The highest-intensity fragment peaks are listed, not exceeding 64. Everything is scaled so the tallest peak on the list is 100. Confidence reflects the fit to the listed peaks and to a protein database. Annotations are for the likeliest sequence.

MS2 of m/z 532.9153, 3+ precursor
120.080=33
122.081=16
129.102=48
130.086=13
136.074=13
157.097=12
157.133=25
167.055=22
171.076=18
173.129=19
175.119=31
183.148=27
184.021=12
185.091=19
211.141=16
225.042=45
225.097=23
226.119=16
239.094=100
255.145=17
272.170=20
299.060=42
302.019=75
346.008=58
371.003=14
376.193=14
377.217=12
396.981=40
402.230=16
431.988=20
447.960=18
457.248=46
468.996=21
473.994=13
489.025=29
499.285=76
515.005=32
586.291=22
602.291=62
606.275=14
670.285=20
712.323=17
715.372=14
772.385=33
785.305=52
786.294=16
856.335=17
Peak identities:
402.230 y4
499.285 y5 +P
602.291 y6 +C
715.372 y7 +L
225.097 b2 +HS
670.285 b6
785.305 b7 +D
129.102 y1-H2O
130.086 y1-NH3
Match: HSQTTDDPLCPPGTK
Est. probability: 99%
Modifications: none | Elemental formula: C66H105N19O25S | Precursor error: -0.6 ppm | Intensity explained: 24% | Organism: Mus musculus | Measured neutral mass: 1595.724 Da | Order not shown by the fragments: H1-S2, Q3-D6, P12-K15

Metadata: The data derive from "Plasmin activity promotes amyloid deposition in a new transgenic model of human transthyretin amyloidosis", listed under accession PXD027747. Sample origin: Mus musculus. The protein sample was treated with trypsin for digestion. Fragmentation by HCD; spectra measured on Q Exactive.